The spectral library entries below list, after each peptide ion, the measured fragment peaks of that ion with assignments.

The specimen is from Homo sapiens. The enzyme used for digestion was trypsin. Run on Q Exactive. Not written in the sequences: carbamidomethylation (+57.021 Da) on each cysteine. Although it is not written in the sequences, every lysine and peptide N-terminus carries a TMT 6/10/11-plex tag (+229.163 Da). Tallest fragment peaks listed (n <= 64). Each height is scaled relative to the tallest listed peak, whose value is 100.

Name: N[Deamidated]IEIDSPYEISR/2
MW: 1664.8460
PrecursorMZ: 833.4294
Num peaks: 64
112.086 4 immonium R-NH3
116.070 4
136.075 12 immonium Y
158.092 7 y1-NH3+
159.091 11
175.118 23 y1+
175.156 6
176.159 12
185.091 5 SP internal
188.159 15
201.122 4 IS internal
215.138 4 IE-CO internal
229.118 4 ID internal
230.169 73 cleaved tag
232.063 7
233.128 11 PY-CO internal
243.133 4 IE internal
245.123 5 y2-NH3+
248.180 29
261.123 5 PY internal
262.150 4 y2+
273.212 30
293.112 5 YE internal
331.217 4
345.148 4
345.196 100 b1+
359.212 7
375.233 12 y3+
376.275 38
390.165 15 PYE internal
416.234 5
458.280 8 b2+
474.294 5
477.196 8 SPYE internal
477.323 5
489.357 10
501.323 5
529.317 4
530.321 5
558.307 8
559.327 5 a3+
573.334 4
586.413 9
587.323 12 b3+
602.445 4
630.365 5
688.377 4
700.404 6 b4+
716.376 5
718.400 5
733.482 6
764.390 10 y6+
815.432 20 b5+
821.409 7
827.433 3
851.423 58 y7+
884.455 11 b6-H2O+
902.464 16 b6+
1079.536 6 y9+
1080.509 4
1208.579 4 y10+
1321.657 27 y11+
1436.684 3
1508.724 6
Probability correct: 99%

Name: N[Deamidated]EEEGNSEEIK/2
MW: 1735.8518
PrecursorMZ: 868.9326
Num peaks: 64
110.071 9
115.086 9
143.081 13
155.081 7
157.096 6
158.092 7
169.097 6
175.118 22
175.156 9
176.159 11
185.092 6
187.071 6
188.159 19
207.123 7
211.107 6
214.118 12
230.170 100 cleaved tag
235.118 12
241.081 11
244.092 9
248.180 28
252.097 6
256.149 28
270.107 6
273.211 19
274.159 12
284.123 15
288.202 7
307.181 14
312.118 75
345.196 74 b1+
355.159 19
365.144 8
371.155 9
376.275 48 y1+
383.155 89
445.296 6
454.192 48
463.306 42
468.208 7
474.238 10 b2+
489.359 19 y2+
525.229 16
540.294 6
560.286 9
576.273 6
600.363 11
603.282 7 b3+
618.399 9 y3+
697.417 81
726.866 9
732.325 6 b4+
803.374 6
834.480 8 y5+
903.388 8 b6+
934.466 7
997.525 8
1005.544 6 y7+
1119.454 8 b8+
1248.498 11 b9+
1392.661 11 y10+
1507.683 6
1578.711 6
1579.720 9
Probability correct: 99%

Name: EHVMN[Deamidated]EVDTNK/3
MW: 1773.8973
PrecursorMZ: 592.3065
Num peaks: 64
110.071 12 immonium H
144.065 2
155.117 2
169.096 2
171.076 2
175.119 3
175.156 4
176.159 5
183.112 2
188.159 7
189.087 3 DT-CO internal
199.071 4 DT-H2O internal
203.121 2
209.139 2
215.102 2 VD internal
217.082 8 DT internal
229.166 2
230.170 63 cleaved tag
234.642 13
245.076 7 N[Deamidated]E internal
247.074 3 MN[Deamidated] internal
248.639 12 b2++
287.191 2
298.139 3
298.173 9 b3++
307.114 2
308.118 3
313.243 2
315.258 2
330.269 2
331.217 9 a1+
343.254 5
344.144 2 N[Deamidated]EV internal
359.212 38 b1+
376.275 24 y1+
388.239 2
398.204 3
416.233 5
421.207 5 b5++
429.264 3
468.276 20 a2+
473.293 5 y2-NH3+
490.318 18 y2+
495.266 3
496.271 100 b2+
505.318 6
567.345 11 a3+
595.339 32 b3+
678.329 6
679.331 7
688.381 3 y4-H2O+
689.370 2 y4-NH3+
706.392 18 y4+
726.379 8 b4+
768.415 2
805.459 6 y5+
826.385 2
841.405 7 b5+
954.478 2
970.448 2 b6+
1008.491 3
1024.511 2
1025.514 11
1026.516 14
Probability correct: 99%

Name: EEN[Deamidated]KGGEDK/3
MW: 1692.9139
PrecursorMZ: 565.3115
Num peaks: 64
110.071 7
132.069 2
157.132 2
158.129 3
158.136 6
159.133 5
175.118 3
175.156 7
176.159 10
182.092 11
188.159 16
210.087 5
229.166 3
230.170 100 cleaved tag
235.118 2
248.180 2
253.129 5
259.196 3
262.184 3
279.133 2
281.124 5
287.191 6
301.243 4
313.243 3
329.238 5
331.217 11 a1+
347.248 2
359.212 11 b1+
365.237 5
376.275 27 y1+
393.233 5
402.255 3
460.259 3 a2+
488.253 8 b2+
491.302 6 y2+
531.296 4
534.344 3
546.326 8 y6++
547.296 3
603.280 25 b3+
620.305 2
659.826 6 b8++
660.375 2
668.832 2
669.337 3
677.363 5 y4+
716.375 5 y5-H2O+
734.386 11 y5+
759.888 4
760.392 5
768.399 9
768.900 19
803.411 4
933.519 5
934.515 9
1046.500 2
1160.529 3
1161.518 6
1179.536 4
1307.627 3
1360.643 3
1361.650 5
1377.666 8
1379.664 18
Probability correct: 99%